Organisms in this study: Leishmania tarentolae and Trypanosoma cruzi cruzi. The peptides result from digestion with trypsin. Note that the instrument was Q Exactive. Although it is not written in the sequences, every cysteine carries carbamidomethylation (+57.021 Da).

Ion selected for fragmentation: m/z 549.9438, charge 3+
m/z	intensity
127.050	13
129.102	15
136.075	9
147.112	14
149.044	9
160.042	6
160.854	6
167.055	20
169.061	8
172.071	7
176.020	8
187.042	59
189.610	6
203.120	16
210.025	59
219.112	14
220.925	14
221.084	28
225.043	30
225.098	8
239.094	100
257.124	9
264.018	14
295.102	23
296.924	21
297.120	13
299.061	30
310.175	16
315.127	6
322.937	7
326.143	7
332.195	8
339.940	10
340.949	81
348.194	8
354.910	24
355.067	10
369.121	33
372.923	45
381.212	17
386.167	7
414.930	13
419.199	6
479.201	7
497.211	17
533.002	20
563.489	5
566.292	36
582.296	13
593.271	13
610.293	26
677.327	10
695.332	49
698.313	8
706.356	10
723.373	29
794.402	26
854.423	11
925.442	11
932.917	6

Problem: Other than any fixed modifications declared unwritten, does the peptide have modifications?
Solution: None.

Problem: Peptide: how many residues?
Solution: 15 residues.

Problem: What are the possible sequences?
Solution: GNTSHIIMVEGQAYK
Reliability: high, 99%
Competing matches: none close

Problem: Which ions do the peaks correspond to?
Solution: y1-H2O 129.102, Y immonium 136.075, y1 147.112, b2 172.071, internal GQA 257.124, internal EGQ-H2O 297.120, y2 310.175, internal EGQ 315.127, internal TSH 326.143, y3 381.212, internal EGQA 386.167, b8-NH3(2+) 419.199, b5-H2O 479.201, b5 497.211, y5 566.292, a6 582.296, b6-NH3 593.271, b6 610.293, y6-H2O 677.327, y6 695.332, b7-NH3 706.356, b7 723.373, y7 794.402, b8 854.423, y8 925.442

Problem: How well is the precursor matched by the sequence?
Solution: The error is +0.6 ppm, given a calculated m/z of 549.9435.

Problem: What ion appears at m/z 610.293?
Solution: Peak m/z 610.293 -> b6: the first 6 residues (GNTSHI), charge 1+.